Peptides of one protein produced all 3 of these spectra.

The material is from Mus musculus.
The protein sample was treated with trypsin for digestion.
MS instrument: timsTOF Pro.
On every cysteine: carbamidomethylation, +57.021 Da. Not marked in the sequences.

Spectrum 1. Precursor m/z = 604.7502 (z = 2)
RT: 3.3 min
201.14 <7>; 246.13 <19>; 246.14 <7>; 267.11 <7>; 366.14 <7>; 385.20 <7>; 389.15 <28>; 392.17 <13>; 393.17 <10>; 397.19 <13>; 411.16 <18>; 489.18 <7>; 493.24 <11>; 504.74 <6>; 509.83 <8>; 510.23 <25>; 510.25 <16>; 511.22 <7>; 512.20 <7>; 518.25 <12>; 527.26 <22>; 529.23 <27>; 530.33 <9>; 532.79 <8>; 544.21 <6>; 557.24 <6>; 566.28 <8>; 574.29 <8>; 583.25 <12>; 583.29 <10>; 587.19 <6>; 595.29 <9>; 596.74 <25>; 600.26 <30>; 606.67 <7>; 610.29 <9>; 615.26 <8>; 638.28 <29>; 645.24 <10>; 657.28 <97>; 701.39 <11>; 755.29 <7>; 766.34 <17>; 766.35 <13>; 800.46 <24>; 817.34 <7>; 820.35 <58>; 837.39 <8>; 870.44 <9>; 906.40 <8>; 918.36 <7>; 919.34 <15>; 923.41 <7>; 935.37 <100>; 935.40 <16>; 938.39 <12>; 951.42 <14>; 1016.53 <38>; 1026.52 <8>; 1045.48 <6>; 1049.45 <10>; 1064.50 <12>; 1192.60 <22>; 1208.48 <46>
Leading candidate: CLDYGAHGCR, firm
Ion assignments: 392.17 = y3 | 529.23 = y4 | 600.26 = y5 | 657.28 = y6 | 820.35 = y7 | 935.37 = y8 | 389.15 = b3 | 817.34 = b7 | 511.22 = y4-H2O | 512.20 = y4-NH3 | 583.25 = y5-NH3 | 918.36 = y8-NH3 | 246.13 = a2

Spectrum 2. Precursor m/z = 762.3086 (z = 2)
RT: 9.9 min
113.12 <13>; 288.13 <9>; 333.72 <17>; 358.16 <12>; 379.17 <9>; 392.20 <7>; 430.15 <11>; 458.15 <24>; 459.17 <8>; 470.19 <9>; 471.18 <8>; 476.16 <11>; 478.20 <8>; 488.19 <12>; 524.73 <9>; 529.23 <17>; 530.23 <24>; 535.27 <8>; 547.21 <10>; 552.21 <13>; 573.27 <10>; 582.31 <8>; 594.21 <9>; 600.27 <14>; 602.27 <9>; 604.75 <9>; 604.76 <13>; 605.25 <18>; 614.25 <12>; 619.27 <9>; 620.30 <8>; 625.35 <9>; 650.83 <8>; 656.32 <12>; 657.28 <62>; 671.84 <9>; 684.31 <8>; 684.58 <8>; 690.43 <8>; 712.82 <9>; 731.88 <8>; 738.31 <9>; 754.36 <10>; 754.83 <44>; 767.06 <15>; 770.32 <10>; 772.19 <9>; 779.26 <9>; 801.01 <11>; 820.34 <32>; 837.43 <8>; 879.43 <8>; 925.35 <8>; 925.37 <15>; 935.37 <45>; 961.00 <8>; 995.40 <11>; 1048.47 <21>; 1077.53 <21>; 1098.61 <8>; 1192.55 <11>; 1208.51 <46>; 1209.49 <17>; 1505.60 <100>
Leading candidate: EWCLDYGAHGCR, firm
Ion assignments: 529.23 = y4 | 600.27 = y5 | 657.28 = y6 | 820.34 = y7 | 935.37 = y8 | 1048.47 = y9 | 524.73 = y9++ | 1208.51 = y10 | 604.75 = y10++ | 476.16 = b3 | 995.40 = b8 | 458.15 = b3-H2O | 288.13 = a2 | 552.21 = internal CLDY

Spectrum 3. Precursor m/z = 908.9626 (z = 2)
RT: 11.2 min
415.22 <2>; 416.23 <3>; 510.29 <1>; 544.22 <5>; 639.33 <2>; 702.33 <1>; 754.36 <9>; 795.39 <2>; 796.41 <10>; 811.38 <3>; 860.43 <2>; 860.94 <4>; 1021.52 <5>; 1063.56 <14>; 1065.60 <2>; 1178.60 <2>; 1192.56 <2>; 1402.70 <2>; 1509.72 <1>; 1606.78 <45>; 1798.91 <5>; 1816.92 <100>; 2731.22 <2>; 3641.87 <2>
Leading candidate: PLPTTEDPGLPFHPNGK, good
Ion assignments: 415.22 = y4 | 796.41 = y7 | 1063.56 = y10 | 1178.60 = y11 | 1509.72 = y14 | 1606.78 = y15 | 860.43 = y16++ | 510.29 = b5 | 639.33 = b6 | 754.36 = b7 | 1021.52 = b10 | 1402.70 = b13 | 795.39 = y15-NH3++ | 1816.92 = precursor | 544.22 = internal PTTED

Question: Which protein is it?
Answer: LanC-like protein 2 (Lancl2, Q9JJK2).

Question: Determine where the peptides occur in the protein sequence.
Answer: PLPTTEDPGLPFHPNGK (52-68), EWCLDYGAHGCR (398-409), CLDYGAHGCR (400-409).

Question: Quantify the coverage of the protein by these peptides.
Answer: 29 of its 450 residues (6%).